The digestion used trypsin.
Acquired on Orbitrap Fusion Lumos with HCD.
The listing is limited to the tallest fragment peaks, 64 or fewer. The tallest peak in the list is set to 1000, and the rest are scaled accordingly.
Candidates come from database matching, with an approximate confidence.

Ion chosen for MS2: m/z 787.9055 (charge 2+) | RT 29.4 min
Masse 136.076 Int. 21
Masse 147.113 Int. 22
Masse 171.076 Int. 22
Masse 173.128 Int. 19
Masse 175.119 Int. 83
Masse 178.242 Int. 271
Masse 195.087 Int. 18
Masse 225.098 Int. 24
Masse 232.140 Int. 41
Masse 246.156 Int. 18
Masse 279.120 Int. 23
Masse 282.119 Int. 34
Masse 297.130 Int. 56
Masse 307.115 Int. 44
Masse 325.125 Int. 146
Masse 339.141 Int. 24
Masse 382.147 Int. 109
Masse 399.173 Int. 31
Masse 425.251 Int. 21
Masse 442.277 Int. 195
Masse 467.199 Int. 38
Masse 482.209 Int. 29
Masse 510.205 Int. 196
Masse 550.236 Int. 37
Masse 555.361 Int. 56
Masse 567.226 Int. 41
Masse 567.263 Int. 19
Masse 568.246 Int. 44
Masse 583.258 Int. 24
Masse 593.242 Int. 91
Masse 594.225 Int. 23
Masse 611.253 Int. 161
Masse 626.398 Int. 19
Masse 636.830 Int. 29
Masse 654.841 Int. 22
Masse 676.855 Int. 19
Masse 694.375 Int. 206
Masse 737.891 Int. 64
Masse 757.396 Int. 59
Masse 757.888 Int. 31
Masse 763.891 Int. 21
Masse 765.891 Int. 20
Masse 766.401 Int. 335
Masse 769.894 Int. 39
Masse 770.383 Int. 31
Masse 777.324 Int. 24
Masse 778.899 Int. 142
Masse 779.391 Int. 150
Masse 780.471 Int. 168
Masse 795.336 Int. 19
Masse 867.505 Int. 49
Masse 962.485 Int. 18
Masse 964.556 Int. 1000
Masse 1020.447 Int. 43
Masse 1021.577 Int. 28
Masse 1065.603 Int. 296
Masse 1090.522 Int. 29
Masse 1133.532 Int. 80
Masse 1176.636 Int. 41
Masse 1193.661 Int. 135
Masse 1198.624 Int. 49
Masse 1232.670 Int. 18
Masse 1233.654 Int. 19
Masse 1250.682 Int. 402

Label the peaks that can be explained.
175.119 (y1), 195.087 (HG internal), 225.098 (SH internal), 232.140 (y2), 282.119 (SHG internal), 297.130 (a3), 307.115 (b3-H2O), 325.125 (b3), 382.147 (b4), 425.251 (y4-NH3), 442.277 (y4), 482.209 (a5), 510.205 (b5), 555.361 (y5), 583.258 (a6), 593.242 (b6-H2O), 594.225 (b6-NH3), 611.253 (b6), 626.398 (y6), 694.375 (y14^2), 737.891 (y15^2), 777.324 (b8-H2O), 778.899 (parent-H2O^2), 779.391 (parent-NH3^2), 780.471 (y8), 795.336 (b8), 867.505 (y9), 964.556 (y10), 1020.447 (b11), 1065.603 (y11), 1133.532 (b12), 1176.636 (y12-NH3), 1193.661 (y12), 1232.670 (y13-H2O), 1233.654 (y13-NH3), 1250.682 (y13)

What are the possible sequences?
[+43.0058]-GSHGQTPSPGALPLGR, probability 0.90

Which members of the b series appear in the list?
b3, b4, b5, b6, b8, b11 and b12.

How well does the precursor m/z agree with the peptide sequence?
Theory gives m/z 787.9053; the error is then +0.2 ppm.

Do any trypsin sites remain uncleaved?
No site was missed.